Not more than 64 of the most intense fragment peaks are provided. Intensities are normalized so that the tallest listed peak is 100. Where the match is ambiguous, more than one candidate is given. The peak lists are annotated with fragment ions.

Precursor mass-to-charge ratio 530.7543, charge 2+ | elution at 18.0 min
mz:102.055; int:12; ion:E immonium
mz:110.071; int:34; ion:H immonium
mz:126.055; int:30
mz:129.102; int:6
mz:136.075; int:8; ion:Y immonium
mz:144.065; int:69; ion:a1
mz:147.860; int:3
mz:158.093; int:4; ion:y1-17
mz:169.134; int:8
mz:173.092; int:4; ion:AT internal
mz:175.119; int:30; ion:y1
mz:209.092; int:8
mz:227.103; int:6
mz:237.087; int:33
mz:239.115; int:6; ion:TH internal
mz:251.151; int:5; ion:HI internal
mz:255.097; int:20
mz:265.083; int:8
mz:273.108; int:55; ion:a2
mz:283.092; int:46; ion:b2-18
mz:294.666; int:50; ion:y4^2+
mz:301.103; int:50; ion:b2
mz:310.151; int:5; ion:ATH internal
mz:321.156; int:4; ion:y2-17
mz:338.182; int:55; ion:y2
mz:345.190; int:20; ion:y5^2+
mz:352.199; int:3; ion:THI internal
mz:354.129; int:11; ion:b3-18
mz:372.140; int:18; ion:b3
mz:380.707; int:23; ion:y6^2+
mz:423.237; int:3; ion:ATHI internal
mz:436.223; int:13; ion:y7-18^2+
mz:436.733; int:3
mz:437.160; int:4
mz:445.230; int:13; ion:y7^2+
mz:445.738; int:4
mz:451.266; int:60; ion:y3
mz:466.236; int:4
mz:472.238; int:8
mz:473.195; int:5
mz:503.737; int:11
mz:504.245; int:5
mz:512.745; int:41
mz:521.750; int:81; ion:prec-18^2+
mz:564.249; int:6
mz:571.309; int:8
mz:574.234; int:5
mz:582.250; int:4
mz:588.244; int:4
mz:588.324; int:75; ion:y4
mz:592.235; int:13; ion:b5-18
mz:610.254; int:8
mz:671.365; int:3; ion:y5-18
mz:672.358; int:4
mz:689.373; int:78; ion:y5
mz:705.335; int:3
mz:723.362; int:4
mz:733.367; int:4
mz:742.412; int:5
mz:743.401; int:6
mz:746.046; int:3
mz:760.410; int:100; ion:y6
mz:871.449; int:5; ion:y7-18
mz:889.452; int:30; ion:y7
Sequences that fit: {"(ac)-EEATHIYR": "high, 99%"}
Elemental formula: C46H69N13O16
Monoisotopic mass: 1059.4985 Da
Mass error: -4.2 ppm
Cleavages seen: 7 of 7
Protein's organism: Homo sapiens
Precursor neutral mass: 1059.494 Da
Stretches of unproven order: none

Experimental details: Sample organism: Homo sapiens. Protease: trypsin. Ion dissociation was performed by HCD.